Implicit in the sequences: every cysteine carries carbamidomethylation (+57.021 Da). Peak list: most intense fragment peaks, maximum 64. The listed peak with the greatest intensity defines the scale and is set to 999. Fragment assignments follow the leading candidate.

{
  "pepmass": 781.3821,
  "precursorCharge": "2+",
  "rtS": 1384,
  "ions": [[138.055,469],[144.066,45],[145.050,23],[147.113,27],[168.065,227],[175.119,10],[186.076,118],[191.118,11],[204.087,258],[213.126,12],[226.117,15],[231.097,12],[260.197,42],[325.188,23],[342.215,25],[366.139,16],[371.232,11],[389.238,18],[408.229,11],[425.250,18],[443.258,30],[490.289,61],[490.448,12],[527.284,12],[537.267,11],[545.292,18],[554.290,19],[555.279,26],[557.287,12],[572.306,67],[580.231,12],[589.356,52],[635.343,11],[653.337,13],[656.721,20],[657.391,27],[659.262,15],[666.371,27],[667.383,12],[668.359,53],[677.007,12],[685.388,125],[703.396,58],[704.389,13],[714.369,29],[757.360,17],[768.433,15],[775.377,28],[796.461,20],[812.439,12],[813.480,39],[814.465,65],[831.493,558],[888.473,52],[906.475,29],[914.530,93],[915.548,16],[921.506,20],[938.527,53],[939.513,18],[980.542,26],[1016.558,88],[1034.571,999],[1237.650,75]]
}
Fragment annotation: [(147.113, "y1 +K"), (260.197, "y2 +L"), (389.238, "y3 +E"), (490.289, "y4 +T"), (589.356, "y5 +V"), (703.396, "y6 +N"), (342.215, "b3 +KNV"), (443.258, "b4 +T"), (572.306, "b5 +E"), (685.388, "b6 +L"), (371.232, "y3-H2O"), (226.117, "b2-NH3"), (325.188, "b3-NH3"), (425.250, "b4-H2O"), (213.126, "b4-H2O^2"), (554.290, "b5-H2O"), (555.279, "b5-NH3"), (667.383, "b6-H2O"), (668.359, "b6-NH3"), (657.391, "a6"), (138.055, "HexNAc fragment"), (144.066, "HexNAc fragment"), (168.065, "HexNAc-2H2O"), (186.076, "HexNAc-H2O"), (204.087, "HexNAc"), (366.139, "HexHexNAc"), (831.493, "Y0"), (1034.571, "Y1"), (1237.650, "Y2"), (231.097, "int(TE)")]
Interpretation: KN(+730.26)VTELK - good
Theoretical neutral mass: 1560.7506 Da
Precursor error: -0.6 ppm
Matched intensity: 80%

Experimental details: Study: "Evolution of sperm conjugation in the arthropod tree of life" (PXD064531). Sample conditions: organism: Cuerna striata; material: spermatostyles (pooled from several males); extract: SDS-PAGE gel slice, in-gel tryptic digest; fraction: gel slice 3. Digest: trypsin. Measured on Orbitrap Fusion Lumos.